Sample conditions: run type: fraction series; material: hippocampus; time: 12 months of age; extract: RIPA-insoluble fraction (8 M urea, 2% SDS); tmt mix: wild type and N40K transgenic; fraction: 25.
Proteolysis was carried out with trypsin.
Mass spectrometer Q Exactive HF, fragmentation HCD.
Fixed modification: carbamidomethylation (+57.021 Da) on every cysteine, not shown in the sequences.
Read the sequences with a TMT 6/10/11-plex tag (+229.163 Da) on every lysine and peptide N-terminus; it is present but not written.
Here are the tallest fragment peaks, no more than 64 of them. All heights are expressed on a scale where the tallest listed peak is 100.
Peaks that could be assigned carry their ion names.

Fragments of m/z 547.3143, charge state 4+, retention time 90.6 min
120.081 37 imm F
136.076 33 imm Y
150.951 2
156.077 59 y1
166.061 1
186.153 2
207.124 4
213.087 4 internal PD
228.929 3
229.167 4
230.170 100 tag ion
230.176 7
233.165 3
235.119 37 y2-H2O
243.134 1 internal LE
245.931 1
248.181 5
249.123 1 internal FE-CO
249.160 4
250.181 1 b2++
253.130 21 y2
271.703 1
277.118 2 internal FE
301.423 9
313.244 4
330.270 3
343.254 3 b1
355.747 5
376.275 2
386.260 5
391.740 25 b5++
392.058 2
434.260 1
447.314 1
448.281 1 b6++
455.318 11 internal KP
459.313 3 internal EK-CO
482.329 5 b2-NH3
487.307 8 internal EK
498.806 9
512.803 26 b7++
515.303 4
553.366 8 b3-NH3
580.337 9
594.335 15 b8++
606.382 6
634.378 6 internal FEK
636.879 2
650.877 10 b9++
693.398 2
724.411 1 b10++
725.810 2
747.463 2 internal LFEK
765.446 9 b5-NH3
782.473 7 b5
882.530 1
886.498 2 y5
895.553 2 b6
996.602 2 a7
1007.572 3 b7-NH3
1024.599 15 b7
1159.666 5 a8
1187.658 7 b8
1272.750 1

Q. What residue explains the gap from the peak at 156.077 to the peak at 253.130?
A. The match is proline (P): gap 97.053, residue mass 97.053.

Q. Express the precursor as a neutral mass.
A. First m/z − 1.00728, then × 4: 2185.228 Da.

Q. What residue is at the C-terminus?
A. Histidine, symbol H.

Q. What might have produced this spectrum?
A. LRAPDLEYLFEKPH
Estimated confidence: 99%
Next best: none in contention

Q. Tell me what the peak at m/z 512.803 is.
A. At m/z 512.803: b7++, corresponding to the first 7 residues (LRAPDLE), charge 2+.

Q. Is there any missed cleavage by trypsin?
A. 1 left uncut: after R2.

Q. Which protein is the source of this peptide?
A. Succinate dehydrogenase assembly factor 2, mitochondrial (Sdhaf2, Q8C6I2), residues 151 to 164.

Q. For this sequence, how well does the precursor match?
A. m/z (calc) = 547.3148; error = -0.9 ppm.